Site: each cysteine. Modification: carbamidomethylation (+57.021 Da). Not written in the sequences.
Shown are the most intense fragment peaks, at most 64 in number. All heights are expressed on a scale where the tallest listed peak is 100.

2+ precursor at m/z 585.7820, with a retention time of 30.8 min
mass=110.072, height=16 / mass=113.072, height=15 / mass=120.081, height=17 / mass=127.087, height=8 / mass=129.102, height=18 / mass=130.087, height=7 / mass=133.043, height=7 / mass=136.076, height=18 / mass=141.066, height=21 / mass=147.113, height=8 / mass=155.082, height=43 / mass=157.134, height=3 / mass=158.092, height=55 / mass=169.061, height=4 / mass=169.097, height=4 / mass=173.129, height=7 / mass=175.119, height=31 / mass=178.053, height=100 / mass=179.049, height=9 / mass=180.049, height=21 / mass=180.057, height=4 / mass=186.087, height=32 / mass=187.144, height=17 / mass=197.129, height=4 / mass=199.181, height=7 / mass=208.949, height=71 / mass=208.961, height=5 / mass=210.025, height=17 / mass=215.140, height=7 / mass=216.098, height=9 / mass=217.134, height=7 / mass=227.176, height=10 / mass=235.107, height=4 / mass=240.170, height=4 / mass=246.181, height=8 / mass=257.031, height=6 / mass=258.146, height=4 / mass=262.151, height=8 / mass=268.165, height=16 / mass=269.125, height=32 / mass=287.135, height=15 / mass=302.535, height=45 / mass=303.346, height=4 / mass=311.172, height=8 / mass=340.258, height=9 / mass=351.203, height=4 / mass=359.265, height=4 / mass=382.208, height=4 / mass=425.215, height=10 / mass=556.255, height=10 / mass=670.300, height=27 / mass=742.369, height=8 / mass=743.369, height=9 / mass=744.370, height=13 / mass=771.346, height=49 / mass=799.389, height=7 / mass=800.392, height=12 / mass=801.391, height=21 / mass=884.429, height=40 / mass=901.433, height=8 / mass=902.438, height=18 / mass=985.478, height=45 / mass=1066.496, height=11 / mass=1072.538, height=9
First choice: NATLTNMYSR (confidence 99%)
Modifications: none
Monoisotopic mass: 1169.5499 Da
Mass error: -0.4 ppm
Cleavages seen: 8 of 9
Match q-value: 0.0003
Precursor neutral mass: 1169.549 Da
Order not shown by the fragments: N1-A2
Assigned peaks:
136.076 → Imm-Y
158.092 → a2
169.061 → b2-17
175.119 → y1
186.087 → b2
262.151 → y2
269.125 → b3-18
287.135 → b3
382.208 → b4-18
425.215 → y3
556.255 → y4
670.300 → y5
771.346 → y6
884.429 → y7
985.478 → y8

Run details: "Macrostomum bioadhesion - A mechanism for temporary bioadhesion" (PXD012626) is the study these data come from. The specimen is from Macrostomum lignano. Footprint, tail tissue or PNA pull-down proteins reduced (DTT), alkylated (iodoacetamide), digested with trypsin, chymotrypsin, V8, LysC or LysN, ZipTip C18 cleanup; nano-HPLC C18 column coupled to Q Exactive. Conditions of this sample: strain: DV1; material: tail tissue; extract: deglycosylated. Protease used: trypsin. Spectra were recorded on Q Exactive using HCD fragmentation.